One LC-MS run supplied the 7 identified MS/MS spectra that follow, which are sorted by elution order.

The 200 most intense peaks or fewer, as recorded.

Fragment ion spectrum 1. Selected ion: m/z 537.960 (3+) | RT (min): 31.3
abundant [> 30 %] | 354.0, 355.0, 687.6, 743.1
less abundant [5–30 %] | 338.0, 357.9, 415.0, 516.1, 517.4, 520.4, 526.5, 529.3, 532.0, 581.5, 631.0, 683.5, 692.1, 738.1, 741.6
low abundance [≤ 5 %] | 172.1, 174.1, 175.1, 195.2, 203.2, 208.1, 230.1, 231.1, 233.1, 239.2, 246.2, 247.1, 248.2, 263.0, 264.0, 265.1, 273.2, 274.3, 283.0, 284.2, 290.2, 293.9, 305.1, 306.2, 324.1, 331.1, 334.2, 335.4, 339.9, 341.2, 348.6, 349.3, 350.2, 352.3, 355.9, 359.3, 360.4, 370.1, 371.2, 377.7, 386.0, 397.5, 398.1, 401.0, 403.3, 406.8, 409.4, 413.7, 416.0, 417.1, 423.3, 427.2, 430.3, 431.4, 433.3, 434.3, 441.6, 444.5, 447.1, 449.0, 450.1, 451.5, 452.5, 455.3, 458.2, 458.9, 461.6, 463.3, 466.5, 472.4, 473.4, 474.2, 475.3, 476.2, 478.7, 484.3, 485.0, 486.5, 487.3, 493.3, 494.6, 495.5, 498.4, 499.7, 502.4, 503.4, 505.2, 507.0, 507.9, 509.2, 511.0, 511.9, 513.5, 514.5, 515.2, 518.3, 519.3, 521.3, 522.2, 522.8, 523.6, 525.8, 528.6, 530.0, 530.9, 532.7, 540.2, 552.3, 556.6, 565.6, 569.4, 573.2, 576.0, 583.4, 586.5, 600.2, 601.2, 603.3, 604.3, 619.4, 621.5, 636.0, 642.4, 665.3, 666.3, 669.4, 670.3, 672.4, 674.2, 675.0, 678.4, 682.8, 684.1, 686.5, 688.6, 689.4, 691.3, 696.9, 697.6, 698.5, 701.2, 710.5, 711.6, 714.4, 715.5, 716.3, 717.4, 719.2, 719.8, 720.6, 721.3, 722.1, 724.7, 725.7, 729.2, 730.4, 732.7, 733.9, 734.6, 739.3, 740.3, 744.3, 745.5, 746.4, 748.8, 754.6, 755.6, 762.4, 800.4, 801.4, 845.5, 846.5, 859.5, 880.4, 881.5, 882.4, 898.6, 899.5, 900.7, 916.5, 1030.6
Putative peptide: HTLVTSGSDQAALRR (99%)
Molecular formula: C66H114N24O23; Organism: Acidithiobacillus caldus; Observed mass: 1610.858 Da; Residues the ladder does not order: T5-D9, Q10-R15
Ion assignments: y6(2+) 357.9 | y11(2+) 581.5 | y12(2+) 631.0 | y13(2+) 687.6 | y14(2+) 738.1 | b2 239.2 | b9-H2O 880.4 | y7(2+) or y12-H2O(3+) 415.0 | prec-H2O(3+) 532.0 | b9-H2O iso1 881.5

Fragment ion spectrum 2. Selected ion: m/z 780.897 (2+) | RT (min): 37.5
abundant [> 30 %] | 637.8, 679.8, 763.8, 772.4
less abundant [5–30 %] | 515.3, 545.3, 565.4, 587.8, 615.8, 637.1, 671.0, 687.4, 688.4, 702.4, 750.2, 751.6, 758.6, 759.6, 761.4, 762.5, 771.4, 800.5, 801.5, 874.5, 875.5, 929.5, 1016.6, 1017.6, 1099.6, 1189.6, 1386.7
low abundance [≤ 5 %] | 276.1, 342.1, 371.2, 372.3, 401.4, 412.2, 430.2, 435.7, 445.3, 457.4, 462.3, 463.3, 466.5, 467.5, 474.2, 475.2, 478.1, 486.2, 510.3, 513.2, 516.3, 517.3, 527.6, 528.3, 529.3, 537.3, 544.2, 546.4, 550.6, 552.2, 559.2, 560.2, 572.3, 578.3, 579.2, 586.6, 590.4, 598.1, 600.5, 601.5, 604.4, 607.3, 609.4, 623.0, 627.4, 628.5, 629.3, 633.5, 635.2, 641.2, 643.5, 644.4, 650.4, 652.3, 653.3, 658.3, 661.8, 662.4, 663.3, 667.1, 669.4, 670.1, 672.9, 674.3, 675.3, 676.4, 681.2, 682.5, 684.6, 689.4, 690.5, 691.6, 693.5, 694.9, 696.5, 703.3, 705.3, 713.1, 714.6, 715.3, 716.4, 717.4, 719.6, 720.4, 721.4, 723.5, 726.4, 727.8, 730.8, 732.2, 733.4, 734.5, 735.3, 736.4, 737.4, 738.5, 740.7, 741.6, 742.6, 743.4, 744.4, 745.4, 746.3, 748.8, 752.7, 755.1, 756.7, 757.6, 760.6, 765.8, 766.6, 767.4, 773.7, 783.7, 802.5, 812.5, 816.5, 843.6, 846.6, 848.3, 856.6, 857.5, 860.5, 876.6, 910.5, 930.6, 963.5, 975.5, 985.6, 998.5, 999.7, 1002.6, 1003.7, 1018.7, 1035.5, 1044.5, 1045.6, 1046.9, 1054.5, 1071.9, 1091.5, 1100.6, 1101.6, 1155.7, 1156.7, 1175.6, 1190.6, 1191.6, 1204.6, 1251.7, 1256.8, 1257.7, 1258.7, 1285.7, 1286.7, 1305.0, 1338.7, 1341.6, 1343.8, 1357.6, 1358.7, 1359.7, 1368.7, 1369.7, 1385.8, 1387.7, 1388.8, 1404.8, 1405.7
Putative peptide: ASETRSELPQWTR (99%)
Molecular formula: C66H105N21O23; Organism: Acidithiobacillus caldus; Observed mass: 1559.779 Da; Residues the ladder does not order: A1-E3, T4-R5
Ion assignments: y3 462.3 | y4 590.4 | y5 687.4 | y6 800.5 | y7 929.5 | y8 1016.6 | y10(2+) 637.8 | b5 545.3 | b7 761.4 | b8 874.5 | b10 1099.6 | b11 1285.7 | b12 1386.7 | y3-NH3 445.3 | y8-H2O 998.5 | b4-H2O 371.2 | b5-NH3 528.3 | b7-H2O 743.4 | a7 733.4 | a12 1358.7 | prec-H2O(2+) 772.4 | b4-H2O iso1 372.3 | y3 iso1 463.3 | b5 iso1 546.4 | y5 iso1 688.4 | b7 iso1 762.5 | y6 iso1 801.5 | b8 iso1 875.5 | y7 iso1 930.6 | y8-H2O iso1 999.7 | y8 iso1 1017.6 | b10 iso1 1100.6 | b11 iso1 1286.7 | b12 iso1 1387.7

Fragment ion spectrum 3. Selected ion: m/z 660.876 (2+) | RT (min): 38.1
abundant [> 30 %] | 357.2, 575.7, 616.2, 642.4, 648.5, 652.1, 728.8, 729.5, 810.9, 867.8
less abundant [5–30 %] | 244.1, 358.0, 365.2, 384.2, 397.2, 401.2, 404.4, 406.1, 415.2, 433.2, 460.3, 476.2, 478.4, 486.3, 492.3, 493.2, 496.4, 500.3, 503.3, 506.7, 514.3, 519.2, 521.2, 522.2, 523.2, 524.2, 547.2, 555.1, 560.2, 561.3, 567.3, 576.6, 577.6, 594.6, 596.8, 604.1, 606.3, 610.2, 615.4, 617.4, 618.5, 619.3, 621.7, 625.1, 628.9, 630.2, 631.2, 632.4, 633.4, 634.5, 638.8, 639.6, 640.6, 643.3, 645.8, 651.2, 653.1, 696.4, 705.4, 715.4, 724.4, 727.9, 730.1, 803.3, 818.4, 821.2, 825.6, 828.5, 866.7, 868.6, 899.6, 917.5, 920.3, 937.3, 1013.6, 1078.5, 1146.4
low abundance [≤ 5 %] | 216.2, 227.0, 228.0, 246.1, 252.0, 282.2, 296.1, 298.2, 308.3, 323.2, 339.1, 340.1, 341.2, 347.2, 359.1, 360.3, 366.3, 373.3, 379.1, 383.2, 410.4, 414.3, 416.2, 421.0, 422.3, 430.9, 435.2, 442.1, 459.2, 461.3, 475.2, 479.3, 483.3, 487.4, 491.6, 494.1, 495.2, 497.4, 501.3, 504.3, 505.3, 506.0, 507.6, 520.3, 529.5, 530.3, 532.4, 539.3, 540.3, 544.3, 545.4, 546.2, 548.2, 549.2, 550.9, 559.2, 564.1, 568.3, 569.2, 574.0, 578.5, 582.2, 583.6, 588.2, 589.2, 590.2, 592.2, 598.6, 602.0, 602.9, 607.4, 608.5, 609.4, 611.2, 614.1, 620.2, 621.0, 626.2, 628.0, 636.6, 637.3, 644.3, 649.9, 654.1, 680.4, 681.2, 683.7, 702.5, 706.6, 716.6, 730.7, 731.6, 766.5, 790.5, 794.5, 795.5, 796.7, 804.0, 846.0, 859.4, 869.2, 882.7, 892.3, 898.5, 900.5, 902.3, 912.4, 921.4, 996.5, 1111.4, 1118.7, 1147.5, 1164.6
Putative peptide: LGHNAIVLVNDR (99%)
Molecular formula: C57H97N19O17; Organism: Acidithiobacillus caldus; Observed mass: 1319.737 Da; Residues the ladder does not order: L1-G2, H3-N4, N10-D11
Ion assignments: y4 503.3 | y5 616.2 | y6 715.4 | y7 828.5 | y8 899.6 | y10(2+) 575.7 | b5 493.2 | b6 606.3 | b7 705.4 | b8 818.4 | b9 917.5 | b11 1146.4 | b5-H2O 475.2 | y9 or b10-H2O 1013.6 | prec-H2O(2+) 652.1 | b5 iso1 494.1 | y4 iso1 504.3 | b6 iso1 607.4 | y5 iso1 617.4 | y6 iso1 716.6 | b11 iso1 1147.5

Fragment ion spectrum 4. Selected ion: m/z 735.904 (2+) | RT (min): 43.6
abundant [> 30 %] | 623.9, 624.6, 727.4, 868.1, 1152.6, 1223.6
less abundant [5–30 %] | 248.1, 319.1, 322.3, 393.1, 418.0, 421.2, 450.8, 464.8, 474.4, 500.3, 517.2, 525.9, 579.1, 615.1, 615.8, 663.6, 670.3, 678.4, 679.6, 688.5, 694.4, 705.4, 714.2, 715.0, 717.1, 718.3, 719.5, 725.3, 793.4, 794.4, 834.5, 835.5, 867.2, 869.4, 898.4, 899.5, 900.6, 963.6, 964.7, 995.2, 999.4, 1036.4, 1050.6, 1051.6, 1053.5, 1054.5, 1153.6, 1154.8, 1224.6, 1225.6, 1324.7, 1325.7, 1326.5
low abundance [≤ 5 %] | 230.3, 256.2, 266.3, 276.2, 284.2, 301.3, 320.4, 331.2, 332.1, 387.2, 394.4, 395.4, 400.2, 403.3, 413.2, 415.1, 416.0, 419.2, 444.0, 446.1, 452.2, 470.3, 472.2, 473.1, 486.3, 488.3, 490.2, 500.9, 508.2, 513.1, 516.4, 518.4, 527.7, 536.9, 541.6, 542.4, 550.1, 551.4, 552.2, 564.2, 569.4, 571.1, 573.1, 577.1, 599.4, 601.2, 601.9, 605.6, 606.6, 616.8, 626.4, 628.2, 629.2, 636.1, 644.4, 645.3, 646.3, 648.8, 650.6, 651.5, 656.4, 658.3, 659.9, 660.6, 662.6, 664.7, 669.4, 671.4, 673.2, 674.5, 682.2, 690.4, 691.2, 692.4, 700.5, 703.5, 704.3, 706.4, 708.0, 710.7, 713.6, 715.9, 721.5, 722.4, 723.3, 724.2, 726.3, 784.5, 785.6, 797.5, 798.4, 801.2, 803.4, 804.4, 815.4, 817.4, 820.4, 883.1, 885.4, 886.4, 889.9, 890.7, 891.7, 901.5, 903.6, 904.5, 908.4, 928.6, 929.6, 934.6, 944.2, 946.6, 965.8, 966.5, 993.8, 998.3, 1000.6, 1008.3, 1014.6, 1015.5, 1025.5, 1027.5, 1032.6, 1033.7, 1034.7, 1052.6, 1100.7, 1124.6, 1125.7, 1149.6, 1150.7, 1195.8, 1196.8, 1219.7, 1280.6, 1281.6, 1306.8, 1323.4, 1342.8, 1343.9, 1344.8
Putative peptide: [-17.0265]-QIPVSERPYVATK (99%)
Molecular formula: C67H107N17O20; Organism: Acidithiobacillus caldus; Observed mass: 1469.793 Da; Residues the ladder does not order: Q1-I2, P8-Y9
Ion assignments: y2 248.1 | y3 319.1 | y6 678.4 | y7 834.5 | y8 963.6 | y9 1050.6 | y9(2+) 525.9 | y10 1149.6 | y11(2+) 623.9 | b4 421.2 | b5 508.2 | b7 793.4 | b9 1053.5 | b10 1152.6 | b11 1223.6 | b12 1324.7 | y7-NH3 817.4 | y9-H2O 1032.6 | y11-H2O(2+) 615.1 | y12-NH3 1342.8 | b4-H2O 403.3 | b9-NH3 1036.4 | b7 iso1 794.4 | y7 iso1 835.5 | y9 iso1 1051.6 | b9 iso1 1054.5 | y10 iso1 1150.7 | b10 iso1 1153.6 | b11 iso1 1224.6 | b12 iso1 1325.7 | y12-NH3 iso1 1343.9

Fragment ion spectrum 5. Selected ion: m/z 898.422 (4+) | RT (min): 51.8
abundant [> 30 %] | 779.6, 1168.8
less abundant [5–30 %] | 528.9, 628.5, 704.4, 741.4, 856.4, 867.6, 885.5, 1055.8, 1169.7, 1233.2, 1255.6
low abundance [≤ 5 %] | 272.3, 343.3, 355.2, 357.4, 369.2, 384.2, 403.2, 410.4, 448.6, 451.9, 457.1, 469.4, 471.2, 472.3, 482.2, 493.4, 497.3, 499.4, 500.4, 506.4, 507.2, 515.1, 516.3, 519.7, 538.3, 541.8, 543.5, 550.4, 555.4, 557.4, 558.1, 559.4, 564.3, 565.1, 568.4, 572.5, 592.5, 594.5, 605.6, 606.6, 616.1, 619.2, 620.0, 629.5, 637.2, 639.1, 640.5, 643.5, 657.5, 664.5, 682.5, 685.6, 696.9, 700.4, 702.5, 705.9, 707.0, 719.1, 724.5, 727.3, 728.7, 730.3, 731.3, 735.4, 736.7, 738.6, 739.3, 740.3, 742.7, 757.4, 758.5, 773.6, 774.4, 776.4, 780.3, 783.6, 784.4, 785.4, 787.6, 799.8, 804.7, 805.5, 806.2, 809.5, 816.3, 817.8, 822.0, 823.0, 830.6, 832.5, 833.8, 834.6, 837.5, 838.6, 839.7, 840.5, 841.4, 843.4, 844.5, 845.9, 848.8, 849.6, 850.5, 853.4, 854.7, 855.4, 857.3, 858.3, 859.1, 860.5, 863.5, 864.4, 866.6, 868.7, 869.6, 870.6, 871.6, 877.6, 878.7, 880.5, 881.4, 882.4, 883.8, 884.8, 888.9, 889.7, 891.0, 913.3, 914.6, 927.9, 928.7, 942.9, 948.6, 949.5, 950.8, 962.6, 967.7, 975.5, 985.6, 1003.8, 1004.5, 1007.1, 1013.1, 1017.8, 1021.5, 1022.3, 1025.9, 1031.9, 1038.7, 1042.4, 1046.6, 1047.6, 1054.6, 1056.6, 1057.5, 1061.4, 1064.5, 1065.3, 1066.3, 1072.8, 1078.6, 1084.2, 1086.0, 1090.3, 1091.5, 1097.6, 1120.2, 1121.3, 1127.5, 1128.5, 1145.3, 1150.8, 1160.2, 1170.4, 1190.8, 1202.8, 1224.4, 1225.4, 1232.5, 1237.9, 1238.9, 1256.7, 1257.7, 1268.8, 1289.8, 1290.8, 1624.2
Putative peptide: AAAEGVGKDADAAQPEPNWQEQAEQYRNDYLR (99%)
Molecular formula: C153H228N46O55; Organism: Acidithiobacillus caldus; Observed mass: 3589.659 Da; Residues the ladder does not order: A1-V6, G7-A12, A13-Q14, P15-E16, P17-R32
Ion assignments: y16(2+) 1055.8 | y18(2+) 1168.8 | y18(3+) 779.6 | b6 499.4 | b12(2+) 528.9 | b14 1255.6 | b14(2+) 628.5 | y16-H2O(2+) 1046.6

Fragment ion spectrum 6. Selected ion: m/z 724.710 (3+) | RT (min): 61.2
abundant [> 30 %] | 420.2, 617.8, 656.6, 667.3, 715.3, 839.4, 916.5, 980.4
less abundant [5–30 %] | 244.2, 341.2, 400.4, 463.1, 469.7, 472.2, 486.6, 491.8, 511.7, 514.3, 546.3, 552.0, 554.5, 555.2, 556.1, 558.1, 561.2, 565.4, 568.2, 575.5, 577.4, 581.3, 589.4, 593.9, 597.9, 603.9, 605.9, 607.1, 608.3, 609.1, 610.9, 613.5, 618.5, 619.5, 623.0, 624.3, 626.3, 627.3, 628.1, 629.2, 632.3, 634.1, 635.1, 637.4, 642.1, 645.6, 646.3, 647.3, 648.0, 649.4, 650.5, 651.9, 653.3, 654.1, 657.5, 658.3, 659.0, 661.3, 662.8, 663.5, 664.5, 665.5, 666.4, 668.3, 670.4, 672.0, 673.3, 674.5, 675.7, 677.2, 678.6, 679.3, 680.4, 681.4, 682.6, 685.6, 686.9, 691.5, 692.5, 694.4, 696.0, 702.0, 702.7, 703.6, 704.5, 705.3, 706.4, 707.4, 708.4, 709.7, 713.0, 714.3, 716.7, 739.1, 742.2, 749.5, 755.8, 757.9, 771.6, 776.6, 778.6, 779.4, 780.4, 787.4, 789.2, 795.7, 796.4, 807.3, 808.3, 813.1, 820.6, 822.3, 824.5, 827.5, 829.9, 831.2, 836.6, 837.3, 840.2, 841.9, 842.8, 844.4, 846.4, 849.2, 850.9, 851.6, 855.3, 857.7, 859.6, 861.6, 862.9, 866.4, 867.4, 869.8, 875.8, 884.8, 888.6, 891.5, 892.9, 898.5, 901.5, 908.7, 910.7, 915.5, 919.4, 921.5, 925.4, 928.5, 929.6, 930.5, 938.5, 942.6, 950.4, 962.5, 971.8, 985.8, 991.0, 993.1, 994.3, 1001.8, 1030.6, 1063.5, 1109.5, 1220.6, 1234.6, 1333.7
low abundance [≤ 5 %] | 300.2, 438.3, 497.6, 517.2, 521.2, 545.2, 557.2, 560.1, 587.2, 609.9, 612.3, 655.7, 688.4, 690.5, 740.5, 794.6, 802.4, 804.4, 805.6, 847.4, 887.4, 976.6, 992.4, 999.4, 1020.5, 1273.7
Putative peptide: FRYDDDIPLVVPEVNPQR (99%)
Molecular formula: C98H150N26O30; Organism: Acidithiobacillus caldus; Observed mass: 2171.108 Da; Residues the ladder does not order: F1-I7, P8-L9, P12-E13, P16-R18
Ion assignments: y3 400.4 | y4 514.3 | y5 613.5 | y7 839.4 | y7(2+) 420.2 | y8 938.5 | y11(2+) 624.3 | b7 925.4 | b9(2+) 568.2 | b10 1234.6 | b10(2+) 617.8 | b11 1333.7 | b11(2+) 667.3 | b13(2+) 780.4 | b14(2+) 829.9 | b5-H2O 679.3 | y7 iso1 840.2

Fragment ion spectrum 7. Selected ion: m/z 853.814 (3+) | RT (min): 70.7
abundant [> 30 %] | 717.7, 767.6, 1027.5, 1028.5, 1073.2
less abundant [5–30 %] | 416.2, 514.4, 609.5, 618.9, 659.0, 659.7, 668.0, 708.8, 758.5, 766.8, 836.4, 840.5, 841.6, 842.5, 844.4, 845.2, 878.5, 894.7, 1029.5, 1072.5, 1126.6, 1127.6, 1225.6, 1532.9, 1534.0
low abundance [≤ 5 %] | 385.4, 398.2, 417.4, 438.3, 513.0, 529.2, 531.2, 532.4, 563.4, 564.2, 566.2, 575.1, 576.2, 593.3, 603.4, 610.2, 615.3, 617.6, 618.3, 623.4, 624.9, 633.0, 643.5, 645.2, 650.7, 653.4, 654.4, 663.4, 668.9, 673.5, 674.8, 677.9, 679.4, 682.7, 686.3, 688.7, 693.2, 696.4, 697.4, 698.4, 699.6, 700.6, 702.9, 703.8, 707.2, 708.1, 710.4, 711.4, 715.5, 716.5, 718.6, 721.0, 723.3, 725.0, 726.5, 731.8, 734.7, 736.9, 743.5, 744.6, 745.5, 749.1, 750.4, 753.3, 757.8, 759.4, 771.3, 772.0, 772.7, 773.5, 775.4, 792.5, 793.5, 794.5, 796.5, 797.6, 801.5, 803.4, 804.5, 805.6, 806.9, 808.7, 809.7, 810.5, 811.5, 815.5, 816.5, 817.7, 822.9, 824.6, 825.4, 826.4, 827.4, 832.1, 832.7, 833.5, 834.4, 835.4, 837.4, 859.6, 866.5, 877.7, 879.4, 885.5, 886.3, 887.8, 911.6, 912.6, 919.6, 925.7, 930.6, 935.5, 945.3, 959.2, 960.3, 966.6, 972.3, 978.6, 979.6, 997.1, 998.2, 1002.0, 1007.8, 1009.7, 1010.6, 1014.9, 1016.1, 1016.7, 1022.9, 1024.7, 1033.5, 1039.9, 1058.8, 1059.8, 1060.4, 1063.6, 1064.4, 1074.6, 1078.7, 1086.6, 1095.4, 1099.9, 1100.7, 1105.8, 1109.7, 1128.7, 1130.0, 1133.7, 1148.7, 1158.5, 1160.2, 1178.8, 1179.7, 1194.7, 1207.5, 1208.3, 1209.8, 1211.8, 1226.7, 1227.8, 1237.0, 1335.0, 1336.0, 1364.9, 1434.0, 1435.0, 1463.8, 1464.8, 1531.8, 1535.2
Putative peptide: AAADLRLPLNLSVVVPASENLPDGK (90%)
Molecular formula: C113H191N31O36; Organism: Acidithiobacillus caldus; Observed mass: 2558.420 Da; Residues the ladder does not order: A1-L7, P8-L11, S12-V13, A17-S18, E19-N20, P22-K25
Ion assignments: y4 416.2 | y10 1027.5 | y10(2+) 514.4 | y11 1126.6 | y12 1225.6 | b7 711.4 | b11 1148.7 | b13(2+) 668.0 | b14(2+) 717.7 | b15 1532.9 | b16(2+) 815.5 | b18(2+) 894.7 | b20(2+) 1016.1 | b21(2+) 1072.5 | b13-H2O(2+) 659.0 | b13-NH3(2+) 659.7 | b14-H2O(2+) or b14-NH3(2+) 708.8 | y4 iso1 417.4 | y10 iso1 1028.5 | y11 iso1 1127.6 | y12 iso1 1226.7 | b15 iso1 1534.0

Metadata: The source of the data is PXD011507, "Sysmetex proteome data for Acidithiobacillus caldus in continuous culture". Organism of origin: Acidithiobacillus caldus. Reference proteome of the acidophilic sulfur-oxidising bacterium Acidithiobacillus caldus grown axenically in continuous culture, part of a biomining project studying planktonic and biofilm cells of single and mixed acidophile cultures on chalcopyrite. Sample conditions: strain: DSM 8584; genome: GCF_000175575.2; setting: axenic continuous culture, 38 °C; medium: Mackintosh basal salt medium with 5 mM potassium tetrathionate, pH 2.0. Enzyme used for proteolysis: trypsin. Peptides were fragmented with CID and the spectra were recorded on LTQ Orbitrap Elite. MS2 resolution: low (0.5 m/z tolerance).